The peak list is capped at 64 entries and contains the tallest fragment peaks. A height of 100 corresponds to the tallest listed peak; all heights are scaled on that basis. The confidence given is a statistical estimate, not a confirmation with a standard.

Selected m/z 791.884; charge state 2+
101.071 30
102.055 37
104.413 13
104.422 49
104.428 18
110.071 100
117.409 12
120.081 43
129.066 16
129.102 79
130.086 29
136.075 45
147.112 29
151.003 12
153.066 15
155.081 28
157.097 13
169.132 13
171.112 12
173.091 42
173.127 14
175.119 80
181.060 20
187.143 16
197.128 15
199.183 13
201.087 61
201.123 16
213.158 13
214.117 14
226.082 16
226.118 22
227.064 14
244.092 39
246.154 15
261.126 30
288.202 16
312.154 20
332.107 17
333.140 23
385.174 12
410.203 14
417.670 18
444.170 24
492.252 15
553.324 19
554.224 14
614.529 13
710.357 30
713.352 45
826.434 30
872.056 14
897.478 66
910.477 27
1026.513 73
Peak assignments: [(175.119, "y1 +R"), (288.202, "y2 +I"), (553.324, "y4 +QH"), (713.352, "y5 +C(cam)"), (826.434, "y6 +L"), (897.478, "y7 +A"), (1026.513, "y8 +E"), (201.087, "b2 +AE"), (444.170, "b4 +DQ"), (173.091, "a2"), (101.071, "immonium Q"), (102.055, "immonium E"), (110.071, "immonium H")]
Sequence: AEDQLEALC(cam)QHIR
Certainty: firm, 99%
Mods: carbamidomethylation on C9
Elemental formula: C65H107N21O23S
Calculated mass: 1581.7569 Da
Share of listed intensity explained: 41%
Backbone bonds with an ion: 9 of 12
Protein match: Orotidine 5'-phosphate decarboxylase (pyrF, Q7WNS8)
Residues: 70-82
Species: Bordetella bronchiseptica

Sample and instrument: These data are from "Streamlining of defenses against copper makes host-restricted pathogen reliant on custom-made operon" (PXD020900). Source species: Bordetella bronchiseptica. Experimental condition: material: cells; medium: Stainer-Scholte medium. Proteins were digested with trypsin. What were the spectra measured on? Q Exactive.